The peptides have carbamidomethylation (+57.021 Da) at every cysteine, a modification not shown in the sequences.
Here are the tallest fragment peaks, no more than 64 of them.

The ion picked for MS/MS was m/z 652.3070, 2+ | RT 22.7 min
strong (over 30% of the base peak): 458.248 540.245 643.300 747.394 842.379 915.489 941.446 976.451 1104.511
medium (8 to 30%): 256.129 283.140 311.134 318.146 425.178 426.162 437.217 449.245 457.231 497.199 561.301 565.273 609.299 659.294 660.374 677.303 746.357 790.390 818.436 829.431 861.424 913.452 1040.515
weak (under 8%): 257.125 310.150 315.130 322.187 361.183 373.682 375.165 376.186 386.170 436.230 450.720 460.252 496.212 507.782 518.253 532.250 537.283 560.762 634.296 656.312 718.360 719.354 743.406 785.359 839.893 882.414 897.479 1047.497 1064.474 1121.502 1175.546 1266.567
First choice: QAGADAIHPGYGF - 99%
Molecular formula: C59H82N16O18 | Monoisotopic mass: 1302.5993 Da | Precursor mass error: +0.1 ppm | Cleavages seen: 9 of 12 | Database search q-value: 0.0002 | Organism: Myxococcus xanthus
Assignments: 540.245 = y5+, 643.300 = precursor-H2O++, 1104.511 = y11+, 976.451 = y9+, 746.357 = b8-H2O+, 677.303 = y6+, 861.424 = b9+, 426.162 = b5-NH3+, 609.299 = b7-H2O+, 425.178 = b5-H2O+, 790.390 = y7+, 497.199 = b6-NH3+, 311.134 = b4-NH3+, 318.146 = int(PGY), 437.217 = int(DAIH), 1175.546 = y12+, 496.212 = b6-H2O+, 450.720 = b10-H2O++, 532.250 = b11-H2O++, 386.170 = y3+, 1047.497 = y10+, 375.165 = int(PGYG), 373.682 = b8-H2O++, 1064.474 = b11-NH3+, 322.187 = int(AIH), 560.762 = b12-H2O++, 315.130 = int(AGAD), 310.150 = b4-H2O+, 1121.502 = b12-NH3+, 257.125 = b3+

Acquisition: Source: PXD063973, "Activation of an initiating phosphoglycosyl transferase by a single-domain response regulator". The sample under study is from Myxococcus xanthus DK 1622. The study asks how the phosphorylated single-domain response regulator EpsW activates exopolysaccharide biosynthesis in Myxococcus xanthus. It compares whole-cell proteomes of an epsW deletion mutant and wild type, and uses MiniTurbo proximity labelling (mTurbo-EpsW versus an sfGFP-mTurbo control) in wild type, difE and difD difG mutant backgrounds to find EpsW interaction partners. Sample details: strain: DK1622 background; material: cells. The protease here was trypsin. Setup: Orbitrap Exploris 480, HCD.